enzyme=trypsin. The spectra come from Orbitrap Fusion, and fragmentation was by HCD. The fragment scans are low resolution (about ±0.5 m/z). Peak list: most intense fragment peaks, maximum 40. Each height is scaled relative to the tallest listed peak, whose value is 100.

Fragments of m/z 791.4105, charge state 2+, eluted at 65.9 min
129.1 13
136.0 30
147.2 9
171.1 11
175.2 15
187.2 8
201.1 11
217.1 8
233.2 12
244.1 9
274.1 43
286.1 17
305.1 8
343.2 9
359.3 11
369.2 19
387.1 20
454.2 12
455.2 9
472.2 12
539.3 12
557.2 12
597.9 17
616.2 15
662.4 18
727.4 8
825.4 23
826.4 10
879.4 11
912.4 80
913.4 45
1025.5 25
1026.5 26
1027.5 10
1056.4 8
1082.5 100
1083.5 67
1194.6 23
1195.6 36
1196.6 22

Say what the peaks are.
175.2  y1
662.4  y6
825.4  y7
912.4  y8
1025.5  y9
1082.5  y10
1195.6  y11
171.1  b2
286.1  b3
387.1  b4
557.2  b6
244.1  y2-H2O
369.2  b4-H2O
539.3  b6-H2O
472.2  a5
136.0  Y immonium
826.4  y7 isotope
913.4  y8 isotope
1083.5  y10 isotope
1196.6  y11 isotope

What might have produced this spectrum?
1. LGDTLGISYSEIASR (99%)

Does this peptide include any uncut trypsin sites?
None were missed.

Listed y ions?
y1, y6, y7, y8, y9, y10 and y11.